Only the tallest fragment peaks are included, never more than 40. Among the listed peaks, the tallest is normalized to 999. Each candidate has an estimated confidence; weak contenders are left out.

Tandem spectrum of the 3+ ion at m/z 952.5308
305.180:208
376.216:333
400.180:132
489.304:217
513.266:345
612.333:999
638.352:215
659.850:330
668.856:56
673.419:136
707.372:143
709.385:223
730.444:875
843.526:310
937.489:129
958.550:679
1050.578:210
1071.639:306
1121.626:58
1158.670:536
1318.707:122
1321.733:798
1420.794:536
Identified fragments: 305.180 (y3), 376.216 (y4), 489.304 (y5), 673.419 (y7), 730.444 (y8), 843.526 (y9), 958.550 (y10), 1071.639 (y11), 1158.670 (y12), 1321.733 (y13), 1420.794 (y14), 513.266 (b5), 612.333 (b6), 709.385 (b7), 937.489 (b9), 1050.578 (b10), 1121.626 (b11), 1318.707 (b13-H2O), 400.180 (int. VDGQ), 638.352 (int. PDLLAQ)
First choice: IVDGQVPDLLAQSVVYSLDLGALLAGTK (prob. 0.99)
Calculated mass: 2854.5692 Da
Cleavages seen: 17 of 27
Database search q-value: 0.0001
Order not shown by the fragments: I1-Q5, D8-L9, Q12-V14, A22-L23, G26-K28

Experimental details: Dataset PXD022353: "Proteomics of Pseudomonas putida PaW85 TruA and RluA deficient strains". The sample was taken from Pseudomonas putida KT2440. Conditions of this sample: strain: PaW85 (KT2440 isogenic); material: whole cells; genotype: truA deletion; medium: M9 glucose + casamino acids; time: mid-log phase. The digestion used trypsin. Analysis was carried out on LTQ Orbitrap XL.